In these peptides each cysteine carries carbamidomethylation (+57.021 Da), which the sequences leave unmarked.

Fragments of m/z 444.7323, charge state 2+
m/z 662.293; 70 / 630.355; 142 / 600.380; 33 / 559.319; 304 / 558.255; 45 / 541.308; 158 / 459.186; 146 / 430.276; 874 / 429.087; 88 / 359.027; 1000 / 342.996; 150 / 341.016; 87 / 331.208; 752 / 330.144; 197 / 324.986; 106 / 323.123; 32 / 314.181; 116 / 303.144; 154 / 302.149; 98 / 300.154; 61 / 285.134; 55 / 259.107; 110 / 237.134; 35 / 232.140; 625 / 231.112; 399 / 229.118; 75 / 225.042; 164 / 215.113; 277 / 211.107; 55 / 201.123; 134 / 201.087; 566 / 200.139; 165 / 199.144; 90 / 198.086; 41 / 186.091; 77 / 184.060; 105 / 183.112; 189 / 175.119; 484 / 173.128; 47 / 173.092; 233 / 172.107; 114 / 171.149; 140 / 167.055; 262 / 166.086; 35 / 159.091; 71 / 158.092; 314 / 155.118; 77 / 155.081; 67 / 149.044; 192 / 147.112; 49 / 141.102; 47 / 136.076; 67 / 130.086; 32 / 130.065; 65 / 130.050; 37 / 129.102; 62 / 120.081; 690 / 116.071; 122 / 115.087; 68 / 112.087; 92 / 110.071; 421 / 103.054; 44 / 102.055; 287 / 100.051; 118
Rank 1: [-17.0265]-QFAEVVGR
Match probability: 99%
Modifications: cyclisation to pyroglutamate on the N-terminus; Molecular formula: C40H61N11O12; Calculated mass: 887.4501 Da; Mass error: -0.1 ppm; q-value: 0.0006; Taxon: Brugia malayi; Observed mass: 887.450 Da
Fragment ions:
- 430.28: y4
- 331.21: y3
- 120.08: imm. F
- 232.14: y2
- 201.09: AE internal
- 175.12: y1
- 231.11: a2
- 158.09: y1-NH3
- 559.32: y5
- 102.06: imm. E
- 215.11: y2-NH3
- 173.09: AE-CO internal
- 330.14: b3
- 541.31: y5-H2O
- 459.19: b4
- 630.36: y6
- 171.15: VV-CO internal
- 201.12: EV-CO internal
- 314.18: y3-NH3
- 259.11: b2
- 302.15: a3
- 112.09: imm. R-NH3
- 199.14: VV internal
- 229.12: EV internal
- 300.15: AEV internal
- 211.11: EV-H2O internal
- 558.26: b5

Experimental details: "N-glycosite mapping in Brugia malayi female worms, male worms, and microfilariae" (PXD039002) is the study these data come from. Species sampled: Brugia malayi. Protease: trypsin. Fragmentation: HCD; instrument: Q Exactive.